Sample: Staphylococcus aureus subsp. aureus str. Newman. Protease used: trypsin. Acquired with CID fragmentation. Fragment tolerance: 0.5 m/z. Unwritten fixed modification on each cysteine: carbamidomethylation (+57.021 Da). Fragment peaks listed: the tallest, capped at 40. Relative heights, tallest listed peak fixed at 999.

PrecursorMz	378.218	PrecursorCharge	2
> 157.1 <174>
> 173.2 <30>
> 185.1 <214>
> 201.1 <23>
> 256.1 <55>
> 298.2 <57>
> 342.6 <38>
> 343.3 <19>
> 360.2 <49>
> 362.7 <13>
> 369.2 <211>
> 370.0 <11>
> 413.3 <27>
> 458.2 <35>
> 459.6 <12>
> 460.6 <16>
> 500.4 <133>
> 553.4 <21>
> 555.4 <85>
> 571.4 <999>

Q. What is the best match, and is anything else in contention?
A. ALASDLR[Label:13C(6)15N(4)]
P(correct): 99%
Could also be: nothing close

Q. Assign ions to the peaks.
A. 298.2: y2, 413.3: y3, 500.4: y4, 571.4: y5, 256.1: b3, 458.2: b5, 157.1: a2, 185.1: y1 or b2, 369.2: prec-H2O++

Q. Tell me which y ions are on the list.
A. y2, y3, y4 and y5.

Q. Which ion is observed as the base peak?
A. The peak at m/z 571.4 is the ion y5, which here means the last 5 residues (ASDLR), charge 1+.

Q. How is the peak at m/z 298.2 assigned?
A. The peak at m/z 298.2 is assigned to y2, which represents the last 2 residues (LR), charge 1+.

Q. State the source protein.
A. Fructose-bisphosphate aldolase class 1 (fda, A6QK93), residues 263 to 269.